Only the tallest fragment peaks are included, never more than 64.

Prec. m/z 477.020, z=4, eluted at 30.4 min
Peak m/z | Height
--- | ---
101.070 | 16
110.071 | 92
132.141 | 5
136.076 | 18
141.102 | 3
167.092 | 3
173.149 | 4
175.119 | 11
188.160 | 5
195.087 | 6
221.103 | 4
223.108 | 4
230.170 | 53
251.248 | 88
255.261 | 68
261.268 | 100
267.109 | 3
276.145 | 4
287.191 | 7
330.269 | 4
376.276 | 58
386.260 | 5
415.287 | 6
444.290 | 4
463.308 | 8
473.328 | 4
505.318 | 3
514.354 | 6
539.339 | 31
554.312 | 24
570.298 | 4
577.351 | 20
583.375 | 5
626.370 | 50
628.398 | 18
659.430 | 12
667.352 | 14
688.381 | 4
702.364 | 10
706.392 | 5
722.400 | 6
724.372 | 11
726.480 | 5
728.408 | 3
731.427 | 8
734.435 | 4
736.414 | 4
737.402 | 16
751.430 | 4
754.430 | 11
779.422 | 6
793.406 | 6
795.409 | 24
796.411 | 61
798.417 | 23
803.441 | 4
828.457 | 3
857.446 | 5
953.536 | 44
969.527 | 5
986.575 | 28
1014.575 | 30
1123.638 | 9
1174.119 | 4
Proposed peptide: RK(+229.16)LEEEHQSYK(+229.16) (confidence 0.99)
Theoretical neutral mass: 1904.0522 Da | Cleavages seen: 5 of 10 | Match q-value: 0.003 | From protein: Rootletin (MGAL_10B030738, A0A8B6DTX0) | Position in protein: 170-180 | Organism: Mytilus galloprovincialis | Observed mass: 1904.051 Da | Order not fixed by the main ion series: R1-E6
Peak labels:
101.070 → immonium Q
110.071 → immonium H
136.076 → immonium Y
230.170 → intact tag
376.276 → y1
539.339 → y2
626.370 → y3
736.414 → y4-H2O
737.402 → y4-NH3
754.430 → y4
1014.575 → b6

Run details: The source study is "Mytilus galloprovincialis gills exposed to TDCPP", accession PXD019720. The sample was taken from Mytilus galloprovincialis. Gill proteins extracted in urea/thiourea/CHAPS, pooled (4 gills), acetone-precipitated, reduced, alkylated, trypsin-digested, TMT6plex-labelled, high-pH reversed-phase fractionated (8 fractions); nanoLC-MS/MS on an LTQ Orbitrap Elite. The sample: run type: fraction series; material: gills; mixed conditions: control, solvent control (acetone) and TDCPP 10 µg/L at 7 and 28 days; extract: high pH reversed-phase peptide fraction; fraction: fraction 4. The peptides come from proteins digested with trypsin. Spectra were acquired on LTQ Orbitrap Elite.